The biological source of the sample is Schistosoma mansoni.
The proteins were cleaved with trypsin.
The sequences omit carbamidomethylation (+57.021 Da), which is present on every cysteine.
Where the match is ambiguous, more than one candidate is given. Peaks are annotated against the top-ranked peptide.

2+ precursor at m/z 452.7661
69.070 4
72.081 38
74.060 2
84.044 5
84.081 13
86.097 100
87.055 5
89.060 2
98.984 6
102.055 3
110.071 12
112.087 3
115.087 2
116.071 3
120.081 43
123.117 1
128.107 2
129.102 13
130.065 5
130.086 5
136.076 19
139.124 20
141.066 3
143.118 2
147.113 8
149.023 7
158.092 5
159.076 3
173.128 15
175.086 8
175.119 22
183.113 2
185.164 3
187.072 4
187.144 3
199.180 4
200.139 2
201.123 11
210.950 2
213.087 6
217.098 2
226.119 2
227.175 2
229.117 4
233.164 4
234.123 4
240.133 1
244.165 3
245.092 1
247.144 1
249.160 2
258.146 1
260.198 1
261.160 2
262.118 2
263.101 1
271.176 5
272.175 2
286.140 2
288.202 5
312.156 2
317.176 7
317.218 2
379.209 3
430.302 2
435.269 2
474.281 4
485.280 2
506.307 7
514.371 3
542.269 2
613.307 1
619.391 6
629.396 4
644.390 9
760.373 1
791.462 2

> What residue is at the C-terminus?
Arginine, symbol R.

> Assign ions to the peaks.
ion	m/z
y1	175.119
y2	288.202
y3	435.269
y4	506.307
y5	619.391
b2	187.072
b3	286.140
y1-NH3	158.092
y2-NH3	271.176
a2	159.076
a3	258.146
int(FL-CO)	233.164
int(FL)	261.160
immonium V	72.081
immonium L/I	86.097
immonium R-NH3	112.087
immonium F	120.081

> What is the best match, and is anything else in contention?
ADVLAFLR, probability 0.99